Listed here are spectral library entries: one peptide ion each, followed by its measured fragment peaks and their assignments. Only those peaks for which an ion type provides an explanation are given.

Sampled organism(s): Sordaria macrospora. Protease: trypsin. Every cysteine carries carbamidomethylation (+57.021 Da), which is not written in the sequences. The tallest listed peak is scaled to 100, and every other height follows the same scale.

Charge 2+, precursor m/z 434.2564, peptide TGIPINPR
74.060,"2.5"(a1) 86.097,"100.0"(imm(L/I)) 159.076,"11.8"(b2) 175.118,"2.8"(y1) 183.149,"13.2"(IP-CO internal) 211.144,"6.5"(IP internal)
244.165,"1.1"(a3) 272.170,"8.9"(y2) 298.679,"42.1"(y5++) 325.187,"5.3"(PIN internal) 369.185,"4.5"(y3-NH3) 386.214,"15.6"(y3)
499.299,"13.0"(y4) 579.326,"1.3"(y5-NH3)
Probability correct: 99%

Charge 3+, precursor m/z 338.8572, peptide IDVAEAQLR
72.080,"50.5"(imm(V)) 84.045,"63.5"(imm(E-H2O)) 86.097,"100.0"(imm(L/I)) 101.071,"16.5"(imm(Q)) 102.055,"37.2"(imm(E)) 112.087,"4.0"(imm(R-NH3))
143.118,"4.0"(VA-CO internal) 158.093,"17.0"(y1-NH3) 171.113,"10.8"(VA internal) 173.092,"3.8"(AE-CO internal) 175.119,"57.0"(y1) 183.077,"7.2"(AE-H2O internal)
187.107,"29.1"(DV-CO internal) 201.087,"13.8"(AE internal) 201.123,"9.7"(a2) 215.103,"12.3"(DV internal) 229.118,"38.6"(b2) 271.175,"7.1"(y2-NH3)
286.141,"6.0"(DVA internal) 288.203,"81.0"(y2) 300.156,"6.7"(VAE internal) 328.187,"43.4"(b3) 415.182,"7.0"(DVAE internal) 416.261,"60.5"(y3)
470.269,"8.5"(y4-NH3) 487.297,"33.6"(y4) 510.255,"4.3"(b5-H2O) 528.267,"7.1"(b5) 598.326,"8.0"(y5-H2O) 616.343,"6.5"(y5)
687.376,"15.5"(y6)
Probability correct: 99%